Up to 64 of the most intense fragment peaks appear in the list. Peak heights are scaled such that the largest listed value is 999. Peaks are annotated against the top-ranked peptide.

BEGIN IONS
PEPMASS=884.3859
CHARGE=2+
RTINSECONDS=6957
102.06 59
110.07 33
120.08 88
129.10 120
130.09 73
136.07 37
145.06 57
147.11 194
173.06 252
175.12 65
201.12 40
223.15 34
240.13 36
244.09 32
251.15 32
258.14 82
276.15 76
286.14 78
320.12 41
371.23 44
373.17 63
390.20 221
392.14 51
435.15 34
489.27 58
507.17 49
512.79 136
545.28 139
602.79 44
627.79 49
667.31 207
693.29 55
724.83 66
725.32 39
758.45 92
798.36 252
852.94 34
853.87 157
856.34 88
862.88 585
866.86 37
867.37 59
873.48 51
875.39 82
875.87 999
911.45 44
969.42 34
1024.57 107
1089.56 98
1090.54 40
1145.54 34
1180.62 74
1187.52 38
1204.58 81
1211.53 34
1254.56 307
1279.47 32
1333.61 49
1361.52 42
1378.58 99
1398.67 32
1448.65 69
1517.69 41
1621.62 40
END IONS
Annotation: y1 = 147.11 | y2 = 276.15 | y3 = 390.20 | y4 = 489.27 | y6 = 758.45 | y7 = 873.48 | y9 = 1089.56 | y9²⁺ = 545.28 | y10 = 1204.58 | y10²⁺ = 602.79 | y11 = 1333.61 | y11²⁺ = 667.31 | y12 = 1448.65 | y12²⁺ = 724.83 | y13²⁺ = 798.36 | b1 = 173.06 | b2 = 320.12 | b3 = 435.15 | b11 = 1378.58 | y1-H2O = 129.10 | y1-NH3 = 130.09 | y2-H2O = 258.14 | y3-NH3 = 373.17 | a1 = 145.06 | prec-NH3²⁺ = 875.87 | internal NE = 244.09 | internal FDE = 392.14 | internal FDED = 507.17 | imm. E = 102.06 | imm. F = 120.08
What it could be:
#1 (carb)-EFDEDSEDRLVNEK - firm, 99%
Mods: carbamylation on the N-terminus
Molecular formula: C72H110N20O32
Intensity explained: 59%
From protein: Septin-9 (SEPTIN9, Q9UHD8)
Protein positions: 477-490
Precursor neutral mass: 1766.757 Da
Residues whose order the peaks leave open: S6-E7, R9-L10

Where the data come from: Source organism: Homo sapiens. Conditions of this sample: material: cell line; strain: 59M. Peptides were produced with trypsin as the protease. Which fragmentation method? HCD.